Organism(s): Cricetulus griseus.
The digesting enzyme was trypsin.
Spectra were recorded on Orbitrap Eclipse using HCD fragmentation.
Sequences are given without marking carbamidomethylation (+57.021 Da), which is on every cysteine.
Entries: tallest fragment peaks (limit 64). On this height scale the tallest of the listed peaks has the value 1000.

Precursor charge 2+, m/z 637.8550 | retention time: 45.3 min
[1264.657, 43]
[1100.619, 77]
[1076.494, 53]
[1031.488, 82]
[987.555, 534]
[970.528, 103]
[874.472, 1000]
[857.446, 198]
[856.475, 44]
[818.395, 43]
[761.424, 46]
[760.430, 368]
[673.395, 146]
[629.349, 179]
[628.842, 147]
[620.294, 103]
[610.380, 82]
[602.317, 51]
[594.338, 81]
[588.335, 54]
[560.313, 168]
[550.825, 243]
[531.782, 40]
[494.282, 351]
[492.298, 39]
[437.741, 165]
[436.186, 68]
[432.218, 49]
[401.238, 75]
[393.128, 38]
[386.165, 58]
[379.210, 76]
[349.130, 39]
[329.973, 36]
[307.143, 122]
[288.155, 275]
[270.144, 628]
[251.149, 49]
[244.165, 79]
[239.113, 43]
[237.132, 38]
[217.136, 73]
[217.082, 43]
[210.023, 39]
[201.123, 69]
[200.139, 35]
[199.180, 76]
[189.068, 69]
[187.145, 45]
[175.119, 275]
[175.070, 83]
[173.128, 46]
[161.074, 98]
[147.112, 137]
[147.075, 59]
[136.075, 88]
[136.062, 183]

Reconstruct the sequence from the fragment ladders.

The precursor m/z of 637.8550 at charge 2+ translates to a neutral mass of 1273.695 Da.

From a start of water plus a proton (19.018), the y ions read from the C-terminal end:
y1 175.119: +156.101 = R
y3 432.218: +257.099 = a gap (could be A + W, or C(+57.02) + P, or E + Q, in either order)
y4 560.313: +128.095 = K
y5 673.395: +113.082 = L/I
y6 760.430: +87.035 = S
y7 874.472: +114.042 = N
y8 987.555: +113.083 = L/I
Gap between the last y ion and the whole peptide (MH+): 287.15 = a gap (could be M + R, in either order)

The b series is read from the N-terminus and starts from a proton (1.007):
b2 175.070: +174.063 = possibly S + S
b3 288.155: +113.085 = L/I
b4 401.238: +113.083 = L/I
b6 602.317: +201.079 = a gap (could be N + S, in either order)

So far the sequence reads {174.063}LLNSLK{257.099}R, with masses in place of the unread parts. Mass does not tell L from I, so L stands for either.

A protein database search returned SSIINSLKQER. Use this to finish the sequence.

174.063: SS, 174.064 by calculation
257.099: QE, 257.101 by calculation
The whole peptide comes to 1273.699 Da, against 1273.695 measured.

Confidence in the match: confident, 99%
Annotated peaks: 147.08 a2, 173.13 int SI-CO, 175.07 b2, 175.12 y1, 201.12 int SI, 270.14 b3-H2O, 288.16 b3, 401.24 b4, 432.22 y3, 437.74 y7++, 494.28 y8++, 550.83 y9++, 560.31 y4, 594.34 y10++, 602.32 b6, 628.84 prec-H2O++, 629.35 prec-NH3++, 673.40 y5, 760.43 y6, 857.45 y7-NH3, 874.47 y7, 970.53 y8-NH3, 987.56 y8